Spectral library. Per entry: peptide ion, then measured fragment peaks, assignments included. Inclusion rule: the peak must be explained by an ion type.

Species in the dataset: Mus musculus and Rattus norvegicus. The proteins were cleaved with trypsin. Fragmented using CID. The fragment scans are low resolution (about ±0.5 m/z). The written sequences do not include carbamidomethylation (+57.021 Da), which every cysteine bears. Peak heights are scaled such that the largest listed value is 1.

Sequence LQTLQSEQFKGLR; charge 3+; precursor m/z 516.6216
[718.03,0.049] <y12++>
[653.95,1.000] <y11++>
[644.91,0.093] <y11-H2O++>
[620.08,0.023] <y5>
[603.40,0.164] <y10++>
[546.88,0.078] <y9++>
[482.83,0.087] <y8++>
[474.23,0.017] <y4 M+1>
[473.09,0.045] <y4>
[242.05,0.047] <b2>
[224.99,0.028] <b2-NH3>
Reliability: firm

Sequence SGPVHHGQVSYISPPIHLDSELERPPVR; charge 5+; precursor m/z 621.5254
[978.20,0.100] <y17++>
[921.70,0.380] <y16++>
[878.17,0.302] <y15++>
[829.60,0.398] <y14++>
[800.40,0.049] <b8>
[781.01,0.153] <y13++>
[736.03,0.158] <y19+++>
[706.83,0.098] <y18+++>
[585.87,1.000] <y15+++>
[575.41,0.102] <b11++>
[553.45,0.113] <y14+++ or b16+++>
[541.86,0.138] <y9++>
[493.80,0.106] <b10++>
[468.21,0.044] <y4>
[400.73,0.101] <b8++>
Reliability: firm

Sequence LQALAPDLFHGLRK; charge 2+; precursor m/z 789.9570
[1338.79,0.020] <y12 M+1>
[1337.82,0.133] <y12>
[1276.77,0.024] <b12>
[1266.75,0.063] <y11>
[1154.62,0.038] <y10 M+1>
[1153.64,0.292] <y10>
[1106.60,0.042] <b10>
[1083.54,0.107] <y9 M+1>
[1082.62,1.000] <y9>
[1064.55,0.055] <y9-H2O>
[985.61,0.033] <y8>
[871.55,0.025] <y7 M+1>
[870.53,0.276] <y7>
[758.47,0.024] <y6 M+1>
[757.51,0.146] <y6>
[733.57,0.033] <y13++>
[669.37,0.272] <y12++>
[633.96,0.051] <y11++>
[610.32,0.072] <y5>
[541.84,0.111] <y9++>
[497.29,0.055] <b5>
[473.31,0.064] <y4>
[426.18,0.025] <b4>
[313.13,0.134] <b3>
[296.17,0.039] <b3-NH3>
[242.10,0.042] <b2>
Reliability: firm

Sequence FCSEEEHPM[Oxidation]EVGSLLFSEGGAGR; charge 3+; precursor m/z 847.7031
[1155.68,0.054] <b21++>
[1150.59,0.136] <y12>
[1119.92,0.046] <b20++>
[1117.58,0.637] <y21++>
[1108.68,0.115] <y21-H2O++>
[1062.89,0.092] <b18++>
[1009.62,0.078] <y19++>
[1006.60,0.072] <y10>
[954.91,0.154] <b16++>
[946.05,0.086] <b16-H2O++>
[893.48,0.510] <y9>
[881.33,0.195] <b15++>
[880.47,0.056] <y17++>
[815.80,0.275] <b14-H2O++>
[811.77,0.152] <y16++>
[781.31,0.073] <y8 M+1>
[780.36,1.000] <y8>
[768.15,0.097] <b13++>
[762.36,0.091] <y8-H2O>
[759.37,0.114] <b13-H2O++>
[696.39,0.077] <b11++>
[633.26,0.468] <y7>
[546.25,0.165] <y6>
[417.21,0.172] <y5>
Reliability: firm

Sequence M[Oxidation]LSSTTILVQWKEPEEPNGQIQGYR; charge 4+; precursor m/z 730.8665
[1032.57,0.083] <y9>
[944.84,0.308] <b16++>
[916.23,0.670] <y15++>
[864.41,0.089] <b8 M+1>
[863.42,0.211] <b8>
[821.41,0.156] <y7>
[816.40,0.197] <b14++>
[767.61,0.093] <b13++>
[764.42,0.100] <y6>
[636.33,0.316] <y5>
[524.27,0.087] <y4 M+1>
[523.18,0.444] <y4>
[516.95,1.000] <y9++>
[395.13,0.220] <y3>
Reliability: firm

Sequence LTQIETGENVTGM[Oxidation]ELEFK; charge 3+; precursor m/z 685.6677
[1085.63,0.237] <b10>
[986.48,0.266] <b9>
[970.41,1.000] <y8>
[921.10,0.073] <y16++>
[881.32,0.098] <b16++>
[872.54,0.160] <b16-H2O++ or b8>
[870.50,0.061] <y7 M+1>
[869.45,0.632] <y7>
[856.85,0.084] <y15++>
[851.33,0.095] <y7-H2O>
[813.44,0.052] <y6 M+1>
[812.37,0.130] <y6>
[800.45,0.130] <y14++>
[760.45,0.079] <b14++>
[735.82,0.208] <y13++>
[647.35,0.060] <y5-H2O>
[593.75,0.103] <b11++>
[592.45,0.151] <y10++>
[585.30,0.276] <b5>
[543.32,0.298] <b10++>
[536.39,0.060] <y4>
[534.31,0.064] <b10-H2O++>
[485.75,0.157] <y8++>
[456.29,0.161] <b4>
[423.11,0.138] <y3>
[405.21,0.077] <y3-H2O>
[294.12,0.097] <y2>
Reliability: firm